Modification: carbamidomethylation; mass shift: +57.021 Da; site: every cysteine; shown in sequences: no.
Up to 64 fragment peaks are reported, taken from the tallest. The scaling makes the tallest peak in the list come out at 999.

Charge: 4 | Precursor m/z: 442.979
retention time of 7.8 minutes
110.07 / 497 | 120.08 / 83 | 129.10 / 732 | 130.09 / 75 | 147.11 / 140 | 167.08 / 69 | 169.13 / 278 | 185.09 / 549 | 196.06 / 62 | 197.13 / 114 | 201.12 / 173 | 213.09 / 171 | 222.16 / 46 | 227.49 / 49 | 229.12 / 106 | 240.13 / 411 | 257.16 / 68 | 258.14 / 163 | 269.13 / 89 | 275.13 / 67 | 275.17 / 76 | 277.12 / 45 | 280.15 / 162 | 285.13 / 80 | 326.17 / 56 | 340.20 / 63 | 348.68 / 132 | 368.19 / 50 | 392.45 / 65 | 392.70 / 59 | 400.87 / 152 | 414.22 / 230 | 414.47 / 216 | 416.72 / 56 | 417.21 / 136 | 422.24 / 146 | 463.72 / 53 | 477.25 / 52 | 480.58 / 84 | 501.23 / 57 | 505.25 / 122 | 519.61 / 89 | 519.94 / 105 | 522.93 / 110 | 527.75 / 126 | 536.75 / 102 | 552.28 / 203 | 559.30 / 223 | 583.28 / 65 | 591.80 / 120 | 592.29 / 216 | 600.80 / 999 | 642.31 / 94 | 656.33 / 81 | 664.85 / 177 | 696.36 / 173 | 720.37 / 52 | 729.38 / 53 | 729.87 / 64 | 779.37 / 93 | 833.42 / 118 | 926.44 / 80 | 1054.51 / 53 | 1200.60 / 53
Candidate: DPVEKPGNVHHHFQK
Probability: 0.99
Not ruled out: n/a
Matched intensity: 77% | Backbone bonds with an ion: 12 of 14 | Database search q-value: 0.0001 | Observed mass: 1767.887 Da | Stretches of unproven order: G7-V9
Explained peaks:
110.07	imm(H)
120.08	imm(F)
129.10	y1-H2O
130.09	y1-NH3
147.11	y1
169.13	int(PV-CO)
185.09	a2
197.13	int(PV)
201.12	int(VE-CO)
213.09	b2
229.12	int(VE)
258.14	y2-NH3
269.13	int(PGN)
275.17	y2
280.15	y4++
285.13	int(HF)
326.17	int(PVE)
348.68	y5++
368.19	int(PGNV)
400.87	y10+++
414.22	y14++++
414.47	y14++++ M+1
417.21	y6++
422.24	y3
505.25	int(PGNVH)
519.61	y13+++
519.94	y13+++ M+1
552.28	y9++
559.30	y4
592.29	y10-NH3++
600.80	y10++
642.31	int(PGNVHH)
664.85	y11++
696.36	y5
720.37	y12-H2O++
729.38	y12++
833.42	y6
1200.60	y10

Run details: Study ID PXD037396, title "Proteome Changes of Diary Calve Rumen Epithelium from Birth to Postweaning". Source organism: Bos taurus. Recorded for this sample: strain: Holstein; material: rumen epithelium. The peptides result from digestion with trypsin. Data were collected with HCD fragmentation on Q Exactive HF.